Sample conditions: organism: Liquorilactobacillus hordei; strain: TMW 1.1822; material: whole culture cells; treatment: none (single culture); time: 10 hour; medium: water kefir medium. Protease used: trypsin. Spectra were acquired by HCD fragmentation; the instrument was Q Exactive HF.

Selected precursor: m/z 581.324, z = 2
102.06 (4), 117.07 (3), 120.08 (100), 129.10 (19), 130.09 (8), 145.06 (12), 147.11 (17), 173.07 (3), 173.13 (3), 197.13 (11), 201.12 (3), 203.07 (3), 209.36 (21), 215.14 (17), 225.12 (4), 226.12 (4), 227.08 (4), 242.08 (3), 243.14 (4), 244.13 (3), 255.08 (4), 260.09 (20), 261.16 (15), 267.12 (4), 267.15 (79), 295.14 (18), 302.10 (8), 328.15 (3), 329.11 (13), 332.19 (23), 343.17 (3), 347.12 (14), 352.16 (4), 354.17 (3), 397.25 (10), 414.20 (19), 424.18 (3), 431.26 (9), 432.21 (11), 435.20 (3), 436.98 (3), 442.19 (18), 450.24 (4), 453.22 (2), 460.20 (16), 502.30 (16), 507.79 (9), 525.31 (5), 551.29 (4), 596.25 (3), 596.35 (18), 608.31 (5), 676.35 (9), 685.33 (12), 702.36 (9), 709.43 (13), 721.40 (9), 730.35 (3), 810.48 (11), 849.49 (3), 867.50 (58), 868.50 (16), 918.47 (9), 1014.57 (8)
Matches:
1. FFGTIAQHLK, confident
Modifications: none | Molecular formula: C56H84N14O13 | Bonds covered: 8 of 9 | Order not fixed by the main ion series: H8-L9
Peak labels: 120.08 -> imm. F, 129.10 -> y1-H2O, 130.09 -> y1-NH3, 147.11 -> y1, 197.13 -> TI-H2O internal, 215.14 -> TI internal, 267.15 -> a2, 295.14 -> b2, 352.16 -> b3, 397.25 -> y3, 435.20 -> b4-H2O, 450.24 -> IAQH internal, 453.22 -> b4, 507.79 -> y9²⁺, 525.31 -> y4, 596.35 -> y5, 709.43 -> y6, 810.48 -> y7, 849.49 -> y8-H2O, 867.50 -> y8, 1014.57 -> y9